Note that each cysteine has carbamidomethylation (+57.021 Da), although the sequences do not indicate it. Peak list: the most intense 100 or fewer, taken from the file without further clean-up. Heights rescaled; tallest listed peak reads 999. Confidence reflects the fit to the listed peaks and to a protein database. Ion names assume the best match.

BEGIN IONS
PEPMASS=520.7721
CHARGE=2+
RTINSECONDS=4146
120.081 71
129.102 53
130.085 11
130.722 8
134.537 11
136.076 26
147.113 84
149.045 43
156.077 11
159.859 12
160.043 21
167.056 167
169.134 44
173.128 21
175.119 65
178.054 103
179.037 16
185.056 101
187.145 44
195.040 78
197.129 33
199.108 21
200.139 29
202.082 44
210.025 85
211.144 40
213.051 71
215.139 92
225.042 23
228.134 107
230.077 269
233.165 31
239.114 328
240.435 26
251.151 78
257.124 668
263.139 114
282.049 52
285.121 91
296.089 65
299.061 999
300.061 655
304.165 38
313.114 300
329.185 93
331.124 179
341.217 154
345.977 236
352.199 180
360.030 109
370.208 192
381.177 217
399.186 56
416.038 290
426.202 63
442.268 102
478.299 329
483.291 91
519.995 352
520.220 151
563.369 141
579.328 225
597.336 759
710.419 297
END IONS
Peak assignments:
- y2, 257.124
- y3, 370.208
- y4, 483.291
- y5, 597.336
- y6, 710.419
- b2, 230.077
- b3, 331.124
- y2-H2O, 239.114
- y3-H2O, 352.199
- y5-H2O, 579.328
- b2-NH3, 213.051
- b3-H2O, 313.114
- b4-H2O, 426.202
- a2, 202.082
- int. TI-CO, 187.145
- int. TI-H2O, 197.129
- int. IN-CO, 200.139
- int. TI, 215.139
- int. IN, 228.134
- int. IH, 251.151
- int. INL, 341.217
- int. TINL, 442.268
Candidate peptides:
* DNTINLIHT (0.99)
Mods: none; Elemental formula: C44H73N13O16; Error: -0.2 ppm; Matched intensity: 45%; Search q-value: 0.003; Protein: Actin-related protein 2/3 complex subunit 2 (ARPC2, O15144); Location: 238-246; Species: Homo sapiens; Precursor neutral mass: 1039.530 Da; Peptide ends: one end was not made by the enzyme

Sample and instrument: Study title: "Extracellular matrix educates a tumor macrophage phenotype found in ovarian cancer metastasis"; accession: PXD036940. In terms of species, the sample is from Homo sapiens. Sample conditions: clinical group: ovarian cancer metastasis; extract: ECM enrichment, urea solubilization, trypsin digest. Peptides were generated by digestion with trypsin. Instrument = Q Exactive.